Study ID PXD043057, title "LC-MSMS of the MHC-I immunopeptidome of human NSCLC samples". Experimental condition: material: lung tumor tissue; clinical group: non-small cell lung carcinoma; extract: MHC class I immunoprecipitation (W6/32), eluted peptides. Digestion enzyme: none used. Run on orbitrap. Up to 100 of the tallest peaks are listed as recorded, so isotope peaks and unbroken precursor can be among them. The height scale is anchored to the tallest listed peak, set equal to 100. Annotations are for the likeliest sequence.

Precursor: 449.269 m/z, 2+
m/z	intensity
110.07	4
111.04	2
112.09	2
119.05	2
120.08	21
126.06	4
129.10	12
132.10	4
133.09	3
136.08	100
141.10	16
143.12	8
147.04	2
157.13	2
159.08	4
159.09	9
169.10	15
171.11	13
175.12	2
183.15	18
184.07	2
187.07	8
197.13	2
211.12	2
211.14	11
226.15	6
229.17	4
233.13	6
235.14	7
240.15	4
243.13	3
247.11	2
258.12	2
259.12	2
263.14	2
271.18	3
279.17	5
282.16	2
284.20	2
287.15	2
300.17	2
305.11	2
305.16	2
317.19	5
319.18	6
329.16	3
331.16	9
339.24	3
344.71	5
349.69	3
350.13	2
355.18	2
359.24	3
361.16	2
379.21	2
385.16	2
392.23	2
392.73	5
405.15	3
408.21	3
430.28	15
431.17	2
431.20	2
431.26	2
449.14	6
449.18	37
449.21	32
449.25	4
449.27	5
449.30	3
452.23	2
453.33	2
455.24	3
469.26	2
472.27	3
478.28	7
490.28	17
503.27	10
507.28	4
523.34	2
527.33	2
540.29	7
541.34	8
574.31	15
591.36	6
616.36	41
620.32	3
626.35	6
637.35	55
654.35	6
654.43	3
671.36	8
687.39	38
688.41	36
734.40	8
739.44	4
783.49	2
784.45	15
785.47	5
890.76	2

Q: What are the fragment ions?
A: 616.36 y5 | 687.39 y6 | 183.15 a2 | 430.28 y4 | 784.45 y7 | 211.14 b2 | 159.09 W immonium | 449.27 precursor++ | 392.73 y7++ | 132.10 y1 | 359.24 y3 | 329.16 int AWA | 271.18 y2-NH3 | 300.17 y5-NH3++ | 112.09 R-NH3 immonium | 355.18 int PAW

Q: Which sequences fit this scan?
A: {"LPAWAARI": "99%"}

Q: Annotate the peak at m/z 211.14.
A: What appears at m/z 211.14 is b2, namely the first 2 residues (LP), charge 1+.

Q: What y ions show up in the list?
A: y1, y3, y4, y5, y6 and y7.